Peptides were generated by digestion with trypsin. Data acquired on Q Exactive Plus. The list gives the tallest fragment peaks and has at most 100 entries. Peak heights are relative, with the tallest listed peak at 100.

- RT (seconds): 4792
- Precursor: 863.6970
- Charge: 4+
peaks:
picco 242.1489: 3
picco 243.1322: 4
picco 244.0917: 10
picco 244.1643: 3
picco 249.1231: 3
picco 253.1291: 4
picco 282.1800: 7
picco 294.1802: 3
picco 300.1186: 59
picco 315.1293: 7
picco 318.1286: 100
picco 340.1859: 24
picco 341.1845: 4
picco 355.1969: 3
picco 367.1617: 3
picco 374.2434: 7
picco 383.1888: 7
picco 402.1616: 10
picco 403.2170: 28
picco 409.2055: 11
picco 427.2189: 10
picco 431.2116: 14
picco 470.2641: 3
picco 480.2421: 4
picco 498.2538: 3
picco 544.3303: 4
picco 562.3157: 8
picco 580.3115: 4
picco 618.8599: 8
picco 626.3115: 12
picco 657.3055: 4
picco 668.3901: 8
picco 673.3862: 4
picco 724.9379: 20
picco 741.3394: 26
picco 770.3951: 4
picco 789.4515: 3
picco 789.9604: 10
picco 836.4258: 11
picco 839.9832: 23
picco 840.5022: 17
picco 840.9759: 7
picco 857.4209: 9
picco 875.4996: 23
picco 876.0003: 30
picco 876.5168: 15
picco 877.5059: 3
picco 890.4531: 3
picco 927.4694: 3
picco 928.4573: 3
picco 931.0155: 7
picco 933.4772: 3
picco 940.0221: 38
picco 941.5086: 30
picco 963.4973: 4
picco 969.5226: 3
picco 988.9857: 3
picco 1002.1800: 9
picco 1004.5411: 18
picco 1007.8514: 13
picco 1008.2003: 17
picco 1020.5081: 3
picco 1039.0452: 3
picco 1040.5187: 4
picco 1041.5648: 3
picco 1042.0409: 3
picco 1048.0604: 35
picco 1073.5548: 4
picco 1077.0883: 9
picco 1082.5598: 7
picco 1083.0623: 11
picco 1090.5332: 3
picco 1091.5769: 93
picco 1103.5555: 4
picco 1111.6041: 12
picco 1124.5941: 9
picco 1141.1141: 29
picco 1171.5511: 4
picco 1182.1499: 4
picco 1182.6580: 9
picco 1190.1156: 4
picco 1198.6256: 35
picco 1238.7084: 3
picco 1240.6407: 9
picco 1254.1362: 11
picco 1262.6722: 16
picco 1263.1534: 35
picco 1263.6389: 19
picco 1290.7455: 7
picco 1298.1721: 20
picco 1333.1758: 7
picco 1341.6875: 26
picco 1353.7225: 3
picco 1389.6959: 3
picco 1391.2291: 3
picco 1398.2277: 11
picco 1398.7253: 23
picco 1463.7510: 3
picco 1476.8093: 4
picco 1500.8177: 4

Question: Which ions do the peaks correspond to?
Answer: 544.33 = y4; 562.32 = y9++; 618.86 = y10++; 668.39 = y11++; 724.94 = y12++; 789.45 = y13++; 839.98 = y14++; 875.50 = y15++; 940.02 = y16++; 1004.54 = y17++; 1048.06 = y18++; 1091.58 = y19++; 1141.11 = y20++; 1198.63 = y21++; 1298.17 = y23++; 1341.69 = y24++; 1398.23 = y25++; 1007.85 = y27+++; 318.13 = b3; 431.21 = b4; 657.31 = b6; 770.40 = b7; 857.42 = b8; 928.46 = b9; 1171.55 = b11; 931.02 = y16-H2O++; 1039.05 = y18-H2O++; 1082.56 = y19-H2O++; 1083.06 = y19-NH3++; 1190.12 = y21-NH3++; 1254.14 = y22-NH3++; 1333.18 = y24-NH3++; 1389.70 = y25-NH3++; 300.12 = b3-H2O; 403.22 = a4; 243.13 = internal EL; 244.09 = internal QD; 315.13 = internal AQD; 340.19 = internal IPE; 402.16 = internal SAQD; 427.22 = internal TDIP; 498.25 = internal PELSA; 626.31 = internal PELSAQ; 876.00 = y15++ isotope; 1398.73 = y25++ isotope

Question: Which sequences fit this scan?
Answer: TTDIPELSAQDVSSEEATELVIHSLLENVRR
Assignment confidence: 99%
Next best: nothing close

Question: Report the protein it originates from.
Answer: Uncharacterized protein (PTTT1_LOCUS12779, A0A8J9X1P6), residues 198 to 228.

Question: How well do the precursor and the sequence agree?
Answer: Since the calculated m/z is 863.6942, the error works out to +3.2 ppm.